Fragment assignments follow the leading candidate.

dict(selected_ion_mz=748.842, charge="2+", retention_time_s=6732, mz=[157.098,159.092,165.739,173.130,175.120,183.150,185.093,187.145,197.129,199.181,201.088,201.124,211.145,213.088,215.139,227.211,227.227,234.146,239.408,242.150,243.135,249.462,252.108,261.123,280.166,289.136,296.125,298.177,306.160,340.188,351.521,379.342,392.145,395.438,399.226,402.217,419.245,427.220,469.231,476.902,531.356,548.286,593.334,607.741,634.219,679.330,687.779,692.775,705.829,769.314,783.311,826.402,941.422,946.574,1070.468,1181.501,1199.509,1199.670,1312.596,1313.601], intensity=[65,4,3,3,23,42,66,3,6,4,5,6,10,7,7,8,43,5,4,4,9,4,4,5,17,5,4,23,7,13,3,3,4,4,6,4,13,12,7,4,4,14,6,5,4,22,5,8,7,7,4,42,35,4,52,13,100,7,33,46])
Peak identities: {"175.12": "y(1) +R", "306.16": "y(2) +M", "419.25": "y(3) +L", "548.29": "y(4) +E", "679.33": "y(5) +M", "826.40": "y(6) +F", "941.42": "y(7) +D", "1070.47": "y(8) +E", "1199.51": "y(9) +E", "1312.60": "y(10) +I", "185.09": "b(2) +SP", "298.18": "b(3) +I", "427.22": "b(4) +E", "289.14": "y(2)-NH3", "402.22": "y(3)-NH3", "1181.50": "y(9)-H2O", "280.17": "b(3)-H2O", "157.10": "a(2)", "399.23": "a(4)", "183.15": "internal PI-CO", "211.15": "internal PI", "215.14": "internal IE-CO", "243.14": "internal IE", "340.19": "internal PIE", "392.15": "internal EDF", "469.23": "internal PIEE", "1313.60": "y(10) isotope"}
Candidates:
#1 SPIEEDFMELMR, 99%
Mods: none | Formula: C64H101N15O22S2 | Calculated mass: 1495.6687 Da | Share of listed intensity explained: 78% | Bond coverage: 10 of 11 | From protein: Large ribosomal subunit protein mL46 (mrpl46, Q6DGR0) | Position in protein: 68-79 | Taxon: Danio rerio | Precursor neutral mass: 1495.669 Da

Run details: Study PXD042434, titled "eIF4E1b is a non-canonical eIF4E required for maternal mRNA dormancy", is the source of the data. Species: Danio rerio. Enzymatic digestion was performed using trypsin. Peptides were fragmented with HCD.